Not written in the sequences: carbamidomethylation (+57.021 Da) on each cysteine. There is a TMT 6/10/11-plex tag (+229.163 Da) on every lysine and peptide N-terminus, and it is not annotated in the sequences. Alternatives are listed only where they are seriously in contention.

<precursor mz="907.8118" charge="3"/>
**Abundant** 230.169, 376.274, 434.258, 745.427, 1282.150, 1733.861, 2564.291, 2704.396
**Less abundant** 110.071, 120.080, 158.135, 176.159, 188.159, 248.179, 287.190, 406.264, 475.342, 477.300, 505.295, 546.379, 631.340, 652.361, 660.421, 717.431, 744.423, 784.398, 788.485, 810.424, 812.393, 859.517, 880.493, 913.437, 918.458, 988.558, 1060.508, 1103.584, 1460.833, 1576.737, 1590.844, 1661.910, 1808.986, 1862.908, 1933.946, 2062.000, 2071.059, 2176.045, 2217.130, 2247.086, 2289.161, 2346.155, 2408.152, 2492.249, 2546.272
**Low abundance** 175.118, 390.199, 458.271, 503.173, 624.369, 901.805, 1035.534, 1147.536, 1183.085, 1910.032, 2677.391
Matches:
1. GFAFCTFSNKDEAQNAVK | 99%
Mass error: -2.4 ppm
Bond coverage: 17 of 17
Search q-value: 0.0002
Protein: RRM domain-containing protein (NEMVEDRAFT_v1g209974, A7SC28)
Residues: 194-211
Organism: Nematostella vectensis
Neutral mass: 2720.414 Da
Order taken from the database: none
What each peak is:
- imm F, 120.080
- intact tag, 230.169
- b1, 287.190
- y1, 376.274
- a2, 406.264
- b2, 434.258
- y2, 475.342
- a3, 477.300
- b3, 505.295
- y3, 546.379
- a4, 624.369
- b4, 652.361
- y4, 660.421
- a5, 784.398
- y5, 788.485
- b5, 812.393
- y6, 859.517
- parent-H2O+++, 901.805
- b6, 913.437
- y7, 988.558
- y14++, 1035.534
- b7, 1060.508
- y8, 1103.584
- b8, 1147.536
- y9, 1460.833
- y11, 1661.910
- b11, 1733.861
- y12, 1808.986
- b12, 1862.908
- y13, 1910.032
- b13, 1933.946
- b14, 2062.000
- b15, 2176.045
- y15, 2217.130
- b16, 2247.086
- b17, 2346.155

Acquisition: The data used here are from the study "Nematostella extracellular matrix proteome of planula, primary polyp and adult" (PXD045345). Organism(s): Nematostella vectensis. Sample conditions: material: decellularized mesoglea (extracellular matrix). The protease here was trypsin. Source instrument: Q Exactive.